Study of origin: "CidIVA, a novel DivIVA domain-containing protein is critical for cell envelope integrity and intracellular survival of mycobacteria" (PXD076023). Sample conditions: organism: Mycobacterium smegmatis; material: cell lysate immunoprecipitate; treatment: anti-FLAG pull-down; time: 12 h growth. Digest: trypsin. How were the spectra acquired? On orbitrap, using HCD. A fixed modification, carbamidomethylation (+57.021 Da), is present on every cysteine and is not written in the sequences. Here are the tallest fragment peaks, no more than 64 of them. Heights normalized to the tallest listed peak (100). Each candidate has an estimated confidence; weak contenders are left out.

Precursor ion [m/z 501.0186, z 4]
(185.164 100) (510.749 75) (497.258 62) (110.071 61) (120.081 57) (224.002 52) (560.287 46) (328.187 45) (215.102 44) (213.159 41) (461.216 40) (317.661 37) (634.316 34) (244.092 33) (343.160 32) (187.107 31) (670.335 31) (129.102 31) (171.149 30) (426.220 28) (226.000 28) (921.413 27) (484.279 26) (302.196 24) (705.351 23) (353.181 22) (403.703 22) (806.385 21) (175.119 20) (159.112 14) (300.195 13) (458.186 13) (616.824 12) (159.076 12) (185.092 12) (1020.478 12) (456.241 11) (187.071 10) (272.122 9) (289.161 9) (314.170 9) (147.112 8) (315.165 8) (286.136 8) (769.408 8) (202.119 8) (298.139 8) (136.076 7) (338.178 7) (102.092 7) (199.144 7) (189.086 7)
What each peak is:
immonium H: 110.071
int DA-CO: 159.076
int VV-CO: 171.149
y1: 175.119
a2: 185.164
int DA: 187.071
int VD-CO: 187.107
int VV: 199.144
b2: 213.159
int VD: 215.102
int DAG: 244.092
int GVD: 272.122
y2: 289.161
a3: 300.195
int VDV: 314.170
y5++: 317.661
b3: 328.187
int VDAG: 343.160
y6++: 353.181
y7++: 403.703
y3: 426.220
b5: 456.241
y8++: 461.216
y4: 497.258
y9++: 510.749
y10++: 560.287
y11++: 616.824
y5: 634.316
b7: 670.335
y6: 705.351
b8: 769.408
y8: 921.413
y9: 1020.478
Putative peptide: LVDAGVDVLVVDTAHAHNR, 99%
Molecular formula: C86H141N27O28
Intensity explained: 74%
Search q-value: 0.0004
Neutral mass: 2000.045 Da
Termini: one end was not made by the enzyme
Residues the ladder does not order: L1-V2, A4-G5, V6-D7